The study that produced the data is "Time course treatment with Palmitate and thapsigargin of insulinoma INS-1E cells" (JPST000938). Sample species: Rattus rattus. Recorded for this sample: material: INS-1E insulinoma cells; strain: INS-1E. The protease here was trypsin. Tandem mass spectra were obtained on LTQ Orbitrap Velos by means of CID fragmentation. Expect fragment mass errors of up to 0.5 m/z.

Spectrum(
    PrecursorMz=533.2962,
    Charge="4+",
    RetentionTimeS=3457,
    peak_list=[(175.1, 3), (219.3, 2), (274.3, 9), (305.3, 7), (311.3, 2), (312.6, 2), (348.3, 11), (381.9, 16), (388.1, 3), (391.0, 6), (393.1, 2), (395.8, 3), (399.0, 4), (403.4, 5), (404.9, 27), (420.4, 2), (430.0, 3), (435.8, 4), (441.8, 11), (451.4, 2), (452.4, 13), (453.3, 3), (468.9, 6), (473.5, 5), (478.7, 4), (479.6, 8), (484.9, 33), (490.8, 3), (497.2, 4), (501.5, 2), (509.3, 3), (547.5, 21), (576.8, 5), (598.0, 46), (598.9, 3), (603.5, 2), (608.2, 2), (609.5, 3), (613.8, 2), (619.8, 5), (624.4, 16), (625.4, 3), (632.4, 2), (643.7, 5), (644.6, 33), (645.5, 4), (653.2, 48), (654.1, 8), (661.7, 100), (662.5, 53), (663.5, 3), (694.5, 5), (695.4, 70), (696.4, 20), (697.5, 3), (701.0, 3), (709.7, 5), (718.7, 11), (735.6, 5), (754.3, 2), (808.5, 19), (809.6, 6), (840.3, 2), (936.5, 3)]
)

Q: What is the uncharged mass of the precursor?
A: From (m/z − 1.00728) × 4 we get 2129.156 Da.

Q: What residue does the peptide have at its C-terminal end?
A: The residue is arginine (R).

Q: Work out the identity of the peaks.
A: y1 = 175.1; y2 = 274.3; y3 = 403.4; y6++ = 547.5; y7++ = 598.0; y8++ = 661.7; y8+++ = 441.8; y9++ = 718.7; b1 = 452.4; b2 = 509.3; b3 = 624.4; b4 = 695.4; b4++ = 348.3; b5 = 808.5; b5++ = 404.9; b6 = 936.5; b6++ = 468.9; b8++ = 735.6; b1 isotope = 453.3; b3 isotope = 625.4; b4 isotope = 696.4; b5 isotope = 809.6

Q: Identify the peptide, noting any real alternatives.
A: [+304.2054]-FGDAIQTK[+304.2054]EEEVR - confident, 99%

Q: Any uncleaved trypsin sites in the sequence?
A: missed=1; after K8.

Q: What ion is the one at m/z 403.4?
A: The ion observed at m/z 403.4 is y3. It represents the last 3 residues (EVR), charge 1+.

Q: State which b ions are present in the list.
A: b1, b2, b3, b4, b5, b6 and b8.

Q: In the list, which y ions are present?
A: y1, y2, y3, y6, y7, y8 and y9.